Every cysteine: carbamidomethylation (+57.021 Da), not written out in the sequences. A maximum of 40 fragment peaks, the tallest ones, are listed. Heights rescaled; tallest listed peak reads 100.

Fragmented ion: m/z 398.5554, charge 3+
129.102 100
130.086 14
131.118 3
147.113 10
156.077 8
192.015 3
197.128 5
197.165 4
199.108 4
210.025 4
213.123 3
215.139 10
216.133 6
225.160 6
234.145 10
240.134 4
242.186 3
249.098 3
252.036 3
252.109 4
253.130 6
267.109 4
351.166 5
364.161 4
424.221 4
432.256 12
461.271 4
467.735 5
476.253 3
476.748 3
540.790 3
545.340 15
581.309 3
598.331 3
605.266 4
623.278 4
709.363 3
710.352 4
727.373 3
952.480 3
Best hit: no reliable match
Measured neutral mass: 1192.644 Da

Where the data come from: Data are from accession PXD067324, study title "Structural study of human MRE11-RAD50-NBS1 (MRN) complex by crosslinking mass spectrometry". Sample from Homo sapiens. Sample conditions: material: purified recombinant MRN complex with ATM and DNA; strain: Expi293F (expression host); treatment: BS3 crosslinking with 80 bp dsDNA, ATP and ATM; extract: in-gel trypsin digest. Proteins were subjected to digestion with trypsin. Mass spectrometer: Orbitrap Exploris 480. Charge deconvolution was applied to those fragments whose charge was readable.